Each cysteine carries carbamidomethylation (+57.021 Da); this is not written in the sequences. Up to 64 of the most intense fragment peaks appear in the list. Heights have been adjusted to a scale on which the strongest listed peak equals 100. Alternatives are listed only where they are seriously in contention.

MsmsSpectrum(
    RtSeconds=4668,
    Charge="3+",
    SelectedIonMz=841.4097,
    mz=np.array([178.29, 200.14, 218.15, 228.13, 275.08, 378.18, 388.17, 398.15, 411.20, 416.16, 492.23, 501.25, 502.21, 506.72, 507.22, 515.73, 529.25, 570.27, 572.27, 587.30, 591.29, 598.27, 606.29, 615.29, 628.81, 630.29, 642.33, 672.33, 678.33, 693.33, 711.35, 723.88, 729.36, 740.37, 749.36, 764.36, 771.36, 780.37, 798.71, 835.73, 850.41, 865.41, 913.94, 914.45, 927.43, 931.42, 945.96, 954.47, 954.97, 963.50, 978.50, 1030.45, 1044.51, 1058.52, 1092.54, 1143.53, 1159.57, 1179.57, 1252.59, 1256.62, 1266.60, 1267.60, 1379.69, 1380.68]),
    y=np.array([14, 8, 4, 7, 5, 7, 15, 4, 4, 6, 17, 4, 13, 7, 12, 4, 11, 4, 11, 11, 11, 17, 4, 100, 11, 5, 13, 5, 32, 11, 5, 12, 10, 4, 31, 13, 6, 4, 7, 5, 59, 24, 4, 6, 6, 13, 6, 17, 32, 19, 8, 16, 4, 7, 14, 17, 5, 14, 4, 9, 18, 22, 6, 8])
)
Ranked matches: unassigned
Precursor neutral mass: 2521.207 Da

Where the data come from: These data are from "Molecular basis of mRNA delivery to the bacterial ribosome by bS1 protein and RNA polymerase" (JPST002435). The sample analysed here came from Escherichia coli. Sample conditions: fraction: peptide SEC fraction 8. Cleaved with trypsin. The instrument in this experiment was Orbitrap Fusion Lumos; ions were fragmented by HCD.